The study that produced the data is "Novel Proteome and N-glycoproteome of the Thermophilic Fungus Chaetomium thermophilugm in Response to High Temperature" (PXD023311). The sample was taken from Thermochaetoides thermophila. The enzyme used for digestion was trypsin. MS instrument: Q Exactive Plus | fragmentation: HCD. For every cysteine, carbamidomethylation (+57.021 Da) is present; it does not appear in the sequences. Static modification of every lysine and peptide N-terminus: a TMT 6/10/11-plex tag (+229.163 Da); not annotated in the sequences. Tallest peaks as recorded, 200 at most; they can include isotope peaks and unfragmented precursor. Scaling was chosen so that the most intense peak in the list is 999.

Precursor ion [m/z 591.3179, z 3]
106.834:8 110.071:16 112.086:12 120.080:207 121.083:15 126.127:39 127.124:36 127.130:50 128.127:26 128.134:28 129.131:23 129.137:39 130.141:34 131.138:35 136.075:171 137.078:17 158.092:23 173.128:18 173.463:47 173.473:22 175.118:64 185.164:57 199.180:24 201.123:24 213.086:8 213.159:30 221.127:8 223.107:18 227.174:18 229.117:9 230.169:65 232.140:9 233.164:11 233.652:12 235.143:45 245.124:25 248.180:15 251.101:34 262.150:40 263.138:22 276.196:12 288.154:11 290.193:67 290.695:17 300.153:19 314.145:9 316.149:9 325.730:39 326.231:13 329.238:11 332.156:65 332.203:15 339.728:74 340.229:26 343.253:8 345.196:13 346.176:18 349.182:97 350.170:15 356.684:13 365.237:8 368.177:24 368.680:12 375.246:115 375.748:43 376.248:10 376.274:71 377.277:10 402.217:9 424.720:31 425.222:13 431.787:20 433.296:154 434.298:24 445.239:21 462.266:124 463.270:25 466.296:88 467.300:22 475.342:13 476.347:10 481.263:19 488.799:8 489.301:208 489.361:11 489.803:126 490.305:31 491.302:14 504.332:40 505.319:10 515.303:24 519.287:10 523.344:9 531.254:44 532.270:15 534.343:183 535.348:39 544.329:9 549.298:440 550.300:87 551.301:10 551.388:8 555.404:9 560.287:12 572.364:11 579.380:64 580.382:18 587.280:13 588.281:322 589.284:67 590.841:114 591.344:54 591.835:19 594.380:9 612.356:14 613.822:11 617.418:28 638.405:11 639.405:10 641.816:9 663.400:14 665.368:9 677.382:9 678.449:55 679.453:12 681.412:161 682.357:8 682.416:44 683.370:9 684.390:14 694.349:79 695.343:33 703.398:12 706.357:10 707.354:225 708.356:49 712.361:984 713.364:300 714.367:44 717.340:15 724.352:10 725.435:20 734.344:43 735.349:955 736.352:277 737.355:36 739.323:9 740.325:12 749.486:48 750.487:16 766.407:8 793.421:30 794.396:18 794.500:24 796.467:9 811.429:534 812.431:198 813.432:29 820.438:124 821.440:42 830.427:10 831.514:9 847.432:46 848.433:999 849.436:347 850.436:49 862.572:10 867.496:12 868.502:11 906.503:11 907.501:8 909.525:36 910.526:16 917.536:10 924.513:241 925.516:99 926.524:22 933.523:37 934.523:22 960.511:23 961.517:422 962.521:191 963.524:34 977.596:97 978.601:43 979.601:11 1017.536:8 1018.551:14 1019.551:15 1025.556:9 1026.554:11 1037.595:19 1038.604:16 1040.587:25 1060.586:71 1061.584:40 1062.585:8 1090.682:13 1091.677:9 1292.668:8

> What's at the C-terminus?
Arginine, symbol R.

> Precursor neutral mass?
That works out to 1770.932 Da: (m/z − 1.00728) × 3.

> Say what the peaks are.
mz,ion
848.433,b6
712.361,y6
735.349,b5
811.429,y7
549.298,y5
961.517,b7
849.436,b6 isotope
588.281,b4
713.364,y6 isotope
736.352,b5 isotope
924.513,y8
707.354,a5
120.080,Imm-F
812.431,y7 isotope
962.521,b7 isotope
136.075,Imm-Y
462.266,y4
820.438,a6
925.516,y8 isotope
349.182,y3
550.300,y5 isotope
694.349,y6-H2O
1060.586,b8
589.284,b4 isotope
230.169,whole tag
332.156,y3-NH3
175.118,y1
185.164,LV-CO internal
127.130,reporter
850.436,b6 2nd isotope
708.356,a5 isotope
235.143,VY-CO internal
714.367,y6 2nd isotope
821.440,a6 isotope
262.150,y2
1061.584,b8 isotope
126.127,reporter
129.137,reporter
933.523,a7
127.124,reporter
737.355,b5 2nd isotope
131.138,reporter
130.141,reporter
251.101,YS internal
963.524,b7 2nd isotope
213.159,LV internal
793.421,y7-H2O
813.432,y7 2nd isotope
128.134,reporter
128.127,reporter
463.270,y4 isotope
245.124,y2-NH3
199.180,LL-CO internal
201.123,SI internal
129.131,reporter
158.092,y1-NH3
934.523,a7 isotope
926.524,y8 2nd isotope
263.138,VY internal
445.239,y4-NH3
1037.595,y9
223.107,YS-CO internal
794.396,y7-NH3
173.128,SI-CO internal
227.174,LL internal
137.078,Imm-Y isotope
1038.604,y9 isotope
717.340,b5-H2O
350.170,VYS internal
121.083,Imm-F isotope
532.270,y5-NH3
345.196,b1
356.684,y6++
560.287,a4
112.086,Imm-R-NH3
906.503,y8-H2O
288.154,SIS internal
830.427,b6-H2O
551.301,y5 2nd isotope
402.217,b2
1062.585,b8 2nd isotope
1292.668,b10-H2O
907.501,y8-H2O isotope

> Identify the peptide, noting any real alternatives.
* DGEGFLLVYSISSR - 0.99

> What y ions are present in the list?
y1, y2, y3, y4, y5, y6, y7, y8 and y9.

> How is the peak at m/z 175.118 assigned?
You are looking at y1 at m/z 175.118, which corresponds to the last residue (R), charge 1+.